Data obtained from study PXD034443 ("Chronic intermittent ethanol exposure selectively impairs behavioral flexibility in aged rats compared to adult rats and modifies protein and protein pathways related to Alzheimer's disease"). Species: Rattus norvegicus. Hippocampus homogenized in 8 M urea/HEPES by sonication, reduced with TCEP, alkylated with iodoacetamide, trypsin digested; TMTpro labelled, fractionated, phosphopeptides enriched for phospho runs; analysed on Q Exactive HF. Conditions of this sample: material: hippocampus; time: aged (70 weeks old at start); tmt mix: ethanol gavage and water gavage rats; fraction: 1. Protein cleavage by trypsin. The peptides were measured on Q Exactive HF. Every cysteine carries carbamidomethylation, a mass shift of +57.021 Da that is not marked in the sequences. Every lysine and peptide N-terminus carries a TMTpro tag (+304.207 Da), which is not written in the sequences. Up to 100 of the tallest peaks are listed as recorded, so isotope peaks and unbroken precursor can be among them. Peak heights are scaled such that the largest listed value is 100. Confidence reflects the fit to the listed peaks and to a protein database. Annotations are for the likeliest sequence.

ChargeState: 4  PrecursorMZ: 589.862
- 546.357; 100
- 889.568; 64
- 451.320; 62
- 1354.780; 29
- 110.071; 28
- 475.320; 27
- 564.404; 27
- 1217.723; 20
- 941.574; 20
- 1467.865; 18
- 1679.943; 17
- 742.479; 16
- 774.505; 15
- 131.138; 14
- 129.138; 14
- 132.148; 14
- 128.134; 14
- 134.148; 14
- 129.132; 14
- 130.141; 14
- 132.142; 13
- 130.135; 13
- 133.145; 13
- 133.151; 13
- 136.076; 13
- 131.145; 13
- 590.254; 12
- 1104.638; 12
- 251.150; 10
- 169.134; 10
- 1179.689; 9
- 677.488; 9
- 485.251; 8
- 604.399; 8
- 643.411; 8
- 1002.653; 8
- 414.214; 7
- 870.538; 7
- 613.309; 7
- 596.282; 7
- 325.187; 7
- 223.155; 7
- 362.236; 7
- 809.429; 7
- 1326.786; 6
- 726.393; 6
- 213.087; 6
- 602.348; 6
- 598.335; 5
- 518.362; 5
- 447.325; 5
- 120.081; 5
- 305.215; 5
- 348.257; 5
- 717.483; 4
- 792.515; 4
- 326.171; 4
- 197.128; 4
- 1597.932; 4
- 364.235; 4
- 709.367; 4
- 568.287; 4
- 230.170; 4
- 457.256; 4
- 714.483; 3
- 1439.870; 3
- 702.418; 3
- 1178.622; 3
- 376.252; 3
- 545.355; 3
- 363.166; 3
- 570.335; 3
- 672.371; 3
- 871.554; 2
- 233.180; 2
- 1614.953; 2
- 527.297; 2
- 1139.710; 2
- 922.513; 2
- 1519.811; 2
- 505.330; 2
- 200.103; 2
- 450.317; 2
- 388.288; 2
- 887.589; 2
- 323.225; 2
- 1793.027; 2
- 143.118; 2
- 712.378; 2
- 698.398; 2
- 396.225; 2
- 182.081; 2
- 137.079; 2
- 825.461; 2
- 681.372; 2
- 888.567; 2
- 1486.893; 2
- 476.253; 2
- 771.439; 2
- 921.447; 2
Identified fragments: 451.320 y(1), 564.404 y(2), 677.488 y(3), 792.515 y(4), 889.568 y(5), 1002.653 y(6), 1139.710 y(7), 1486.893 y(10), 1614.953 y(11), 362.236 b(1), 475.320 b(2), 546.357 b(3), 643.411 b(4), 742.479 b(5), 870.538 b(6), 941.574 b(7), 1104.638 b(8), 1217.723 b(9), 1354.780 b(10), 1467.865 b(11), 1679.943 b(13), 1793.027 b(14), 774.505 y(4)-H2O, 871.554 y(5)-H2O, 1597.932 y(11)-NH3, 447.325 a(2), 518.362 a(3), 714.483 a(5), 1326.786 a(10), 1439.870 a(11), 169.134 internal-PV-CO, 197.128 internal-PV, 200.103 internal-QA, 213.087 internal-PD, 223.155 internal-LH-CO, 251.150 internal-LH, 325.187 internal-PVQ, 326.171 internal-IPD, 363.166 internal-QAY, 364.235 internal-LHI, 396.225 internal-APVQ, 414.214 internal-YLH, 476.253 internal-QAYL, 485.251 internal-AYLH, 527.297 internal-YLHI, 672.371 internal-PVQAYL, 110.071 immonium H, 136.076 immonium Y, 305.215 tag ion, 128.134 reporter, 129.132 reporter, 129.138 reporter, 130.135 reporter, 130.141 reporter, 131.138 reporter, 131.145 reporter, 132.142 reporter, 132.148 reporter, 133.145 reporter, 133.151 reporter, 134.148 reporter, 137.079 immonium Y M+1
Candidates, best first:
1) GLAPVQAYLHIPDIIK | 99%
Modifications: only the fixed ones
Chemical formula: C99[13C]14H184N22[15N]4O27
Calculated mass: 2355.4175 Da
Bond coverage: 15 of 15
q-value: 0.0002
Measured neutral mass: 2355.419 Da
Order taken from the database: none